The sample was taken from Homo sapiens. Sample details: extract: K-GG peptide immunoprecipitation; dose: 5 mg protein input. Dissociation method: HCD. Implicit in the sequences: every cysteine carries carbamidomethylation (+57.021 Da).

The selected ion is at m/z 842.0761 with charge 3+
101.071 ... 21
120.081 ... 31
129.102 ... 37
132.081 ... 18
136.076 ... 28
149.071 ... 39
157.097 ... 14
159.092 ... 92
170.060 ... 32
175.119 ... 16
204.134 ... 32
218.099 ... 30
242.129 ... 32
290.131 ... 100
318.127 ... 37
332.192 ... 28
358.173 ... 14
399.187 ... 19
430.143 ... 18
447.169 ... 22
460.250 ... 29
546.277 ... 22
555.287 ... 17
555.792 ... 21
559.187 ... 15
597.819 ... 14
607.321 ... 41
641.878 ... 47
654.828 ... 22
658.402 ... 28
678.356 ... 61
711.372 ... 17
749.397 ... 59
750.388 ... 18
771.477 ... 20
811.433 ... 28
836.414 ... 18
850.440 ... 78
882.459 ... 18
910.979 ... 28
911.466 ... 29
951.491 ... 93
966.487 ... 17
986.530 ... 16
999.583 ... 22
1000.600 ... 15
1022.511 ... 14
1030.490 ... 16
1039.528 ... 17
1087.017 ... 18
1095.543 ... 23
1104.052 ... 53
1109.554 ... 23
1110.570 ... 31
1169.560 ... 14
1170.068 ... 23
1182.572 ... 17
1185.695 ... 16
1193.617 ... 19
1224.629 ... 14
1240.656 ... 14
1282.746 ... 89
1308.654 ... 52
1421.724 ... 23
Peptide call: WMEEQAQSLIDKTTAAFQ[Deamidated]QGKI
How sure: uncertain, 50%
Alternatives: WMEEQAQSLIDKTTAAFQQ[Deamidated]GKI [uncertain, 40%]
Positional isomers that this scan does not fully resolve.
Protein match: U1 small nuclear ribonucleoprotein C (SNRPC, P09234)
Identified fragments, assuming the first:
y11 1193.617
y12 1308.654
y12 2+ 654.828
y13 1421.724
y13 2+ 711.372
y15 2+ 811.433
y17 2+ 910.979
y19 2+ 1039.528
y20 2+ 1104.052
y21 2+ 1169.560
b2 318.127
b3 447.169
y18-NH3 2+ 966.487
y20-NH3 2+ 1095.543
a2 290.131
precursor-NH3 3+ 836.414
imm F 120.081
imm W 159.092
y21 2+ isotope 1170.068